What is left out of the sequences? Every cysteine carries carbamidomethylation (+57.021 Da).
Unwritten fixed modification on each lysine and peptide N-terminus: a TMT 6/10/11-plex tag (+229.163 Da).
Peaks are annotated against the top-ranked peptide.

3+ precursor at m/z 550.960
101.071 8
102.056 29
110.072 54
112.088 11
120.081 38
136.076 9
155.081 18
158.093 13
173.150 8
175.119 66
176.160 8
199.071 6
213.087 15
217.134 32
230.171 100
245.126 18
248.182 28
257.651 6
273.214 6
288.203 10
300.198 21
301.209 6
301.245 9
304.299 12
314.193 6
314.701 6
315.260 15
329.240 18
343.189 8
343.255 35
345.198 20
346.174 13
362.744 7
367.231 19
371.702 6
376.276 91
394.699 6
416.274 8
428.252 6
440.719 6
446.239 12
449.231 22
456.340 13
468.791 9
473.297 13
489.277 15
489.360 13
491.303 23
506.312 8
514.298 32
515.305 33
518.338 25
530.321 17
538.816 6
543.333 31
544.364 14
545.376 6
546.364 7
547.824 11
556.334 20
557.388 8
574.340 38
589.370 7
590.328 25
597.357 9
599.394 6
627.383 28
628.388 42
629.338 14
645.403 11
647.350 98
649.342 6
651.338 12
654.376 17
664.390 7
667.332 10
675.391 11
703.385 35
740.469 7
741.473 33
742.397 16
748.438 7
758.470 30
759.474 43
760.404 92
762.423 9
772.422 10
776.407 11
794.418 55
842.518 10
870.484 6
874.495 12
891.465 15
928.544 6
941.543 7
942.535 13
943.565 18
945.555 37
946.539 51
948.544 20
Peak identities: cleaved tag 230.171, y6+ 647.350, b6+ 760.404, y1+ 175.119, y7+ 794.418, Imm-F 120.081, b4+ 574.340, b5+ 703.385, Imm-E 102.056, y5+ 590.328, b4-H2O+ 556.334, b1+ 329.240, b6-H2O+ 742.397, y4+ 489.277, y8+ 891.465, y6-H2O+ 629.338, y1-NH3+ 158.093, b3+ 473.297, y8++ 446.239, a5+ 675.391, Imm-R-NH3 112.088, y7-H2O+ 776.407, y2+ 288.203, a1+ 301.245, b2+ 416.274
ID: VSGTEGPFGTSNIR
P(correct): 99%
Could also be: none
PTMs: only the fixed ones
Chemical formula: C68[13C]4H116N19[15N]O24
Share of listed intensity explained: 38%
Bonds covered: 12 of 13
Protein's organism: Rattus norvegicus
Observed mass: 1649.858 Da

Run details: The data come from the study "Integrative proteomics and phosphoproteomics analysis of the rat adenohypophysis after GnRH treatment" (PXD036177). Taxon: Rattus norvegicus. Sample details: material: adenohypophysis; multiplexed conditions: negative control and GnRH (gonadorelin) treated. Proteolysis was carried out with trypsin. The peptide ions were fragmented by HCD; the mass spectrometer was Q Exactive HF.